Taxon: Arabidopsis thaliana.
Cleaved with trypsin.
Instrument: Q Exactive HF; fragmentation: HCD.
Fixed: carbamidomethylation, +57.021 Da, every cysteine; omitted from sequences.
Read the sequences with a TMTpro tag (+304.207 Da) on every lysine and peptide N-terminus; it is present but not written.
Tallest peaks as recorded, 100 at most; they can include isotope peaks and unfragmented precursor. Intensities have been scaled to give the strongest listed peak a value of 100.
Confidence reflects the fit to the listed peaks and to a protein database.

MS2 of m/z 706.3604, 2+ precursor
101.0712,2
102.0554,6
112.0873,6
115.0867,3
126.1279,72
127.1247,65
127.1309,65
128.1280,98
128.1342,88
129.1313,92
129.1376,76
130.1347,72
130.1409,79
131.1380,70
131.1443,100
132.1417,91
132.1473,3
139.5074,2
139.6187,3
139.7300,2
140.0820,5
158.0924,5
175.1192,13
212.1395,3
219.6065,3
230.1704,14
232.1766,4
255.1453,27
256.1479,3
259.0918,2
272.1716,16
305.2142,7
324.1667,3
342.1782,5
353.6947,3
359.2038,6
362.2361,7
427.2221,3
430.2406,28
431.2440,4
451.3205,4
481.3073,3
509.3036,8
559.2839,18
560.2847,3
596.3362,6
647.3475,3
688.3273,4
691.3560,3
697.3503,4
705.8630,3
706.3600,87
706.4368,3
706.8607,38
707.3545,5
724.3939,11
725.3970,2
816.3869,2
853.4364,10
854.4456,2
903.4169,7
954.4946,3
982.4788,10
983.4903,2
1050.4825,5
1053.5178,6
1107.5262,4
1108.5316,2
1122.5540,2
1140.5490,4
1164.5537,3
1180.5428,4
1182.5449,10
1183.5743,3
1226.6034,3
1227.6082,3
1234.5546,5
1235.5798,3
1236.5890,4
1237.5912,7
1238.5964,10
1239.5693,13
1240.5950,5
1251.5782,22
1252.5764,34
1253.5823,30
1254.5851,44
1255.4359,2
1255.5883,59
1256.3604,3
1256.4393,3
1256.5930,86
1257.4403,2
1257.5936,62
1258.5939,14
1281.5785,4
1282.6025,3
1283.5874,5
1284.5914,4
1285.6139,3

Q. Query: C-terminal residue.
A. That is arginine (R).

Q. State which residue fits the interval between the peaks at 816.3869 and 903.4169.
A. The residue matching the gap of 87.0300 is serine (S), residue mass 87.0320.

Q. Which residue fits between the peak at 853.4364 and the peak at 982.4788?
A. The separation is 129.0424, consistent with glutamate (E) at residue mass 129.0426.

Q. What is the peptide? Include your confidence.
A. GFSQEEASPR
Confidence: very strong, 99%

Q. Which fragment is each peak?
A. 175.12 is y1, 272.17 is y2, 359.20 is y3, 430.24 is y4, 559.28 is y5, 688.33 is y6, 816.39 is y7, 903.42 is y8, 1050.48 is y9, 362.24 is b1, 509.30 is b2, 596.34 is b3, 724.39 is b4, 853.44 is b5, 982.48 is b6, 1053.52 is b7, 1140.55 is b8, 1237.59 is b9, 158.09 is y1-NH3, 255.15 is y2-NH3, 342.18 is y3-NH3, 481.31 is a2, 697.35 is precursor-H2O++, 706.36 is precursor++, 101.07 is Imm-Q, 102.06 is Imm-E, 112.09 is Imm-R-NH3, 305.21 is intact tag, 126.13 is reporter, 127.12 is reporter, 127.13 is reporter, 128.13 is reporter, 128.13 is reporter, 129.13 is reporter, 129.14 is reporter, 130.13 is reporter, 130.14 is reporter, 131.14 is reporter, 131.14 is reporter, 132.14 is reporter, 132.15 is reporter, 256.15 is y2-NH3 13C, 431.24 is y4 13C, 560.28 is y5 13C, 706.86 is precursor++ 13C, 725.40 is b4 13C, 854.45 is b5 13C, 983.49 is b6 13C, 1238.60 is b9 13C

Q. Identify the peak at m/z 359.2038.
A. The peak at m/z 359.2038 belongs to y3, i.e. the last 3 residues (SPR), charge 1+.

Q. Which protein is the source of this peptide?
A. Long chain acyl-CoA synthetase 2 (LACS2, Q9XIA9), residues 362 to 371; it is shared, with other genes numbering 2.